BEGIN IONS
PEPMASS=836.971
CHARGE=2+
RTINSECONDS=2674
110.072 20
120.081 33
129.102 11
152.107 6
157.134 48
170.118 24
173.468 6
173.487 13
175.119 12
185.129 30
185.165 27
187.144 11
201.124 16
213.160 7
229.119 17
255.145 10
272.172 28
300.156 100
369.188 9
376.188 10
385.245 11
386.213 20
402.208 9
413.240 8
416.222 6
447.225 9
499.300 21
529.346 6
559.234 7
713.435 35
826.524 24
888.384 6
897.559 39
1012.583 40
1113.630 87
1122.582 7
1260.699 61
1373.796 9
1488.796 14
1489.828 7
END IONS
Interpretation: AIDLFTDAIK(hib)LNPR
Posterior probability: 0.90
Mods: hydroxyisobutyrylation on K10; Monoisotopic mass: 1671.9196 Da; Intensity explained: 79%; Bonds covered: 12 of 13; Species: Mus musculus; Precursor neutral mass: 1671.927 Da; Residues the ladder does not order: A1-I2
Assigned peaks:
m/z 175.119: y1
m/z 272.172: y2
m/z 386.213: y3
m/z 499.300: y4
m/z 713.435: y5
m/z 826.524: y6
m/z 897.559: y7
m/z 1012.583: y8
m/z 1113.630: y9
m/z 1260.699: y10
m/z 1373.796: y11
m/z 1488.796: y12
m/z 185.129: b2
m/z 300.156: b3
m/z 413.240: b4
m/z 255.145: y2-NH3
m/z 369.188: y3-NH3
m/z 157.134: a2
m/z 385.245: a4
m/z 201.124: ID-CO internal
m/z 229.119: ID internal
m/z 376.188: DLF internal
m/z 120.081: immonium F

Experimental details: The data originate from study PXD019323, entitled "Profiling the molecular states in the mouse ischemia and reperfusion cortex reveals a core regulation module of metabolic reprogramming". Material from Mus musculus was analysed. Peptides were generated by digestion with trypsin. Fragmentation: HCD; instrument: Q Exactive Plus.